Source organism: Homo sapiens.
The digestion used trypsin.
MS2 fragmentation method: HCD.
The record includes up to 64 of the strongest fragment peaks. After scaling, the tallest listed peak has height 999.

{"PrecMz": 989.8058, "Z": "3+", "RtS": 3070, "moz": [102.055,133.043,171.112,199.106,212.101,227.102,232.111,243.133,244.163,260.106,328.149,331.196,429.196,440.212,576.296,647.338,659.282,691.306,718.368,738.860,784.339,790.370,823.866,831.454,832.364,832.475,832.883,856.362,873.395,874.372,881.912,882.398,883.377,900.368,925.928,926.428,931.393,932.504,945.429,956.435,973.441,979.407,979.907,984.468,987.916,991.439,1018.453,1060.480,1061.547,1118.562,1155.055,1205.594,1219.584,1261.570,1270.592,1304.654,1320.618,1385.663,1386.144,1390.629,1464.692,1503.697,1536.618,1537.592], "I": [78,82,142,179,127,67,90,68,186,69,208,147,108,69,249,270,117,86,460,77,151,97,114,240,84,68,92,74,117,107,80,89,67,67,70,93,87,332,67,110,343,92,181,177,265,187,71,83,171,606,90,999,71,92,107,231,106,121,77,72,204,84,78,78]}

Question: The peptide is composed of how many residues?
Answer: It contains 29 residues.

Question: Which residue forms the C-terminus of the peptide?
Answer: K = lysine.

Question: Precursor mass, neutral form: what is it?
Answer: M = (m/z − 1.00728) × 3 = 2966.396 Da.

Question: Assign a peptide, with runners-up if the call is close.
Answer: TPETTESQVKDSSLC[Carbamidomethyl]VSGETLAAGTSSPK, 99%

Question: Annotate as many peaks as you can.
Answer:
102.055  imm. E
133.043  imm. C(cam)
171.112  a2
199.106  b2
227.102  internal PE
232.111  internal C[Carbamidomethyl]V-CO
244.163  y2
260.106  internal C[Carbamidomethyl]V
328.149  b3
331.196  y3
429.196  b4
576.296  y6
647.338  y7
659.282  b6
718.368  y8
823.866  b15-NH3^2
831.454  y9
832.364  b15^2
856.362  b8-H2O
873.395  b16-NH3^2
874.372  b8
881.912  b16^2
932.504  y10
945.429  b18-NH3^2
973.441  b9
1018.453  b19^2
1060.480  b20-NH3^2
1061.547  y11
1118.562  y12
1155.055  y23^2
1205.594  y13
1219.584  y24^2
1261.570  y25-NH3^2
1304.654  y14
1320.618  y26^2
1390.629  b13
1464.692  y15
1503.697  b14